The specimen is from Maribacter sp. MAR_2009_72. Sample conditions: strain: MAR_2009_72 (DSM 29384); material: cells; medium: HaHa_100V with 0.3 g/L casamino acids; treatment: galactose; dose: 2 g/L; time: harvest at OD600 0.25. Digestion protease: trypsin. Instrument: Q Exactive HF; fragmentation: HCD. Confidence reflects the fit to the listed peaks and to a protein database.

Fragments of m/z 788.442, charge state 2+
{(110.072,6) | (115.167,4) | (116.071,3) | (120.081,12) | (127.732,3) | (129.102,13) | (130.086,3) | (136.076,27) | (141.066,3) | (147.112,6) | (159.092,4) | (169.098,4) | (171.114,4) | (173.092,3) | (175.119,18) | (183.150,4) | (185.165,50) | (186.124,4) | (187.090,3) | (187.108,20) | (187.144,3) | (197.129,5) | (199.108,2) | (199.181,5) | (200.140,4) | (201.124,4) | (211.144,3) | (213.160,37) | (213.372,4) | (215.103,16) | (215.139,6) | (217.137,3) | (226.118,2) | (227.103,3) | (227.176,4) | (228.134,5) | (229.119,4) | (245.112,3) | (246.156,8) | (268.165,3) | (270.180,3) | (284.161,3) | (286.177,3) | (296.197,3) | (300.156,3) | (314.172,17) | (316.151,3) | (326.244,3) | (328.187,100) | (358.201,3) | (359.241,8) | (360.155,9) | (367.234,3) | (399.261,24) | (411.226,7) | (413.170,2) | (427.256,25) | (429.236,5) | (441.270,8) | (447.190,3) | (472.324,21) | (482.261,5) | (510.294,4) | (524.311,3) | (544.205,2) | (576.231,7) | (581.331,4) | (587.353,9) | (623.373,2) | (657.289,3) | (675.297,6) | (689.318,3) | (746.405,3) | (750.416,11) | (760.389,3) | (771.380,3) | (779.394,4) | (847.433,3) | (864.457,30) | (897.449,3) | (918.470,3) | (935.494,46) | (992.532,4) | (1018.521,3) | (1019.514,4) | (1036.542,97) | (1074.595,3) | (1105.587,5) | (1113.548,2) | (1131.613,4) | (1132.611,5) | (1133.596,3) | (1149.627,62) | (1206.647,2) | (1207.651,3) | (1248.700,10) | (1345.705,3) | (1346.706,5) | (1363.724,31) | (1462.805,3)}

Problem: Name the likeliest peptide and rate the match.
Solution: IVDVLTANYDIIAR
How sure: confident
Runners-up: nothing close

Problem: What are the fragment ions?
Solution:
136.08	imm Y
173.09	int(TA)
175.12	y1
185.17	a2
187.11	int(VD-CO)
187.14	int(LT-CO)
197.13	int(LT-H2O)
199.18	int(II-CO)
201.12	int(DI-CO)
213.16	b2
215.10	int(VD)
215.14	int(LT)
227.18	int(II)
229.12	int(DI)
246.16	y2
268.17	int(LTA-H2O)
286.18	int(LTA)
314.17	int(VDV)
328.19	b3
359.24	y3
399.26	a4
427.26	b4
429.24	int(DVLT)
472.32	y4
587.35	y5
623.37	b6-H2O
750.42	y6
847.43	y7-NH3
864.46	y7
918.47	y8-NH3
935.49	y8
1019.51	y9-NH3
1036.54	y9
1131.61	y10-H2O
1132.61	y10-NH3
1149.63	y10
1248.70	y11
1345.71	y12-H2O
1346.71	y12-NH3
1363.72	y12
1462.81	y13

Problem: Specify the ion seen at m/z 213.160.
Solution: m/z 213.160 is assigned as b2, that is, the first 2 residues (IV), charge 1+.

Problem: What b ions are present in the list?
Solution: b2, b3 and b4.

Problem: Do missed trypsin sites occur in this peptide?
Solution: The peptide contains none.

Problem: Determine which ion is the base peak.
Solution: That's b3 at m/z 328.187, in other words the first 3 residues (IVD), charge 1+.